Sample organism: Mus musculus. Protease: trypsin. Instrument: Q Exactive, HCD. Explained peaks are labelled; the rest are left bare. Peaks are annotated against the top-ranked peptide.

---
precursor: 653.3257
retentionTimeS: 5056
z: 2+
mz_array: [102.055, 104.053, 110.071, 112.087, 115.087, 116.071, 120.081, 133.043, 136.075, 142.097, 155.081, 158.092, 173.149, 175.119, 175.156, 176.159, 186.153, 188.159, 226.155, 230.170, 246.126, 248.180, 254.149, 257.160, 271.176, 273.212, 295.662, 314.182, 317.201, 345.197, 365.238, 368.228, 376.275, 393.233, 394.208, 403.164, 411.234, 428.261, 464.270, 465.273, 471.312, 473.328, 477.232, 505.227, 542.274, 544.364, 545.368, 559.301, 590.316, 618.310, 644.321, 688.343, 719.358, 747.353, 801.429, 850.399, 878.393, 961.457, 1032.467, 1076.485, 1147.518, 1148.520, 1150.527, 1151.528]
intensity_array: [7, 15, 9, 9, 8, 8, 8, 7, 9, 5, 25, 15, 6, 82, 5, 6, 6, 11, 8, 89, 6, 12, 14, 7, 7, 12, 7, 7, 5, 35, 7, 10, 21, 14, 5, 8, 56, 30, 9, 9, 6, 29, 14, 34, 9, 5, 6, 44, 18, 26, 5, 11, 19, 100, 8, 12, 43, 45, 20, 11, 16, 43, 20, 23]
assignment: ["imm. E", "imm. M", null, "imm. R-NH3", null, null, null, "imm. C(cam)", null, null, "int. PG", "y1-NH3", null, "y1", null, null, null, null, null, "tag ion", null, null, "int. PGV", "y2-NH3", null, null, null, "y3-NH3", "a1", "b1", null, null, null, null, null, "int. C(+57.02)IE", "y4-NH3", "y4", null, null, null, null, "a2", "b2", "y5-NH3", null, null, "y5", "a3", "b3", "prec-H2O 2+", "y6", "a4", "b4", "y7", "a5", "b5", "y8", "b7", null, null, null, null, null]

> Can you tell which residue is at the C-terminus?
R = arginine.

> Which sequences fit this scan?
(+229.16)-DC(+57.02)IEMPGVR, probability 99%

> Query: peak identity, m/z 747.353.
m/z 747.353 is labelled b4, which refers to the first 4 residues (DCIE), charge 1+.